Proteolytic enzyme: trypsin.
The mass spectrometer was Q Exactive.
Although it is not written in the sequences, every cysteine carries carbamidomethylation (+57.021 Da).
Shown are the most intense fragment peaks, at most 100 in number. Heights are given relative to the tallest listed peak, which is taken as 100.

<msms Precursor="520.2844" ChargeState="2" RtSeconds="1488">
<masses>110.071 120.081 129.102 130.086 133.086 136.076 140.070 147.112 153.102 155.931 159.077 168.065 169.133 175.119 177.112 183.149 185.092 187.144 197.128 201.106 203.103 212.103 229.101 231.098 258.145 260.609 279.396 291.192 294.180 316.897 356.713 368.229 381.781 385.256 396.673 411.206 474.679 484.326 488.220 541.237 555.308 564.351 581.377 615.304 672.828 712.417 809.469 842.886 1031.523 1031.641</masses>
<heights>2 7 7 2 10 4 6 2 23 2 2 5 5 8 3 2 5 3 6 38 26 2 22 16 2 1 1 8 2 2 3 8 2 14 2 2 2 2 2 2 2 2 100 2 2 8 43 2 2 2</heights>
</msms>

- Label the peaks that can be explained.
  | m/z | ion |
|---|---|
| 175.12 | y1 +R |
| 385.26 | y3 +PL |
| 484.33 | y4 +V |
| 581.38 | y5 +P |
| 291.19 | y5++ |
| 712.42 | y6 +M |
| 356.71 | y6++ |
| 809.47 | y7 +P |
| 231.10 | b2 +TE |
| 368.23 | y3-NH3 |
| 564.35 | y5-NH3 |
| 203.10 | a2 |
| 169.13 | int(PV-CO) |
| 197.13 | int(PV) |
| 201.11 | int(PM-CO) |
| 229.10 | int(PM) |
| 294.18 | int(PVP) |

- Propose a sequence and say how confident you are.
  TEPMPVPLR
Match probability: 0.99